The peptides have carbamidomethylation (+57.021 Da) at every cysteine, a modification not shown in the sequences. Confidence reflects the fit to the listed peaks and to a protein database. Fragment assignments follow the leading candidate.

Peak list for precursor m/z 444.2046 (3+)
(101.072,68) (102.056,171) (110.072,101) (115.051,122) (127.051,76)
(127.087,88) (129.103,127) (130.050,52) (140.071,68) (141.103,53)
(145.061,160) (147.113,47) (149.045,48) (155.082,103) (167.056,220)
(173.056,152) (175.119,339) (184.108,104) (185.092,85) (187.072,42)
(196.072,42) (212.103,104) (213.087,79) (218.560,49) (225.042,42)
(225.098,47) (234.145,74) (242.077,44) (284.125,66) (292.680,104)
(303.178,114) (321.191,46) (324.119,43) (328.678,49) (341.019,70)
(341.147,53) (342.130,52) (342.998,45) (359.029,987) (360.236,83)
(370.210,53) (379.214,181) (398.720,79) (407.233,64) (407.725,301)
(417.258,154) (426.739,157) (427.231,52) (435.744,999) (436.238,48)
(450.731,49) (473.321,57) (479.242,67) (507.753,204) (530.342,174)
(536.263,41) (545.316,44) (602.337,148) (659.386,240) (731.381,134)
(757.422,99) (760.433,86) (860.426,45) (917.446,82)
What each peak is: {"y1 +R": 175.119, "y2 +Q": 303.178, "y3 +K[+114.0429]": 545.316, "y4 +G": 602.337, "y5 +E": 731.381, "y6 +E": 860.426, "y7 +G": 917.446, "y8 2+ +P": 507.753, "y9 2+ +G": 536.263, "b2 +DG": 173.056, "b3-H2O": 242.077, "a2": 145.061, "immonium Q": 101.072, "immonium E": 102.056}
Peptide matches:
#1 DGSGPGEEGK[+114.0429]QR	near certain
Modifications: a diglycine remnant of ubiquitin on K10; Chemical formula: C51H83N19O23; Theoretical neutral mass: 1329.5909 Da; Error: +0.8 ppm; Explained intensity: 22%; Bonds covered: 10 of 11; Organism: Homo sapiens; Observed mass: 1329.592 Da

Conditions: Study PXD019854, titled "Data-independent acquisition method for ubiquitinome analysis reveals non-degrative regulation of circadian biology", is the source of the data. Derived from Homo sapiens. Recorded for this sample: strain: U2OS; material: cells; treatment: MG132 (proteasome inhibitor); dose: 10 µM; time: 4 h; medium: DMEM with 10% fetal bovine serum; extract: diGly (K-ε-GG) antibody enrichment; fraction: pool P2. Proteolysis: trypsin. MS2 spectra: HCD, acquired on Q Exactive.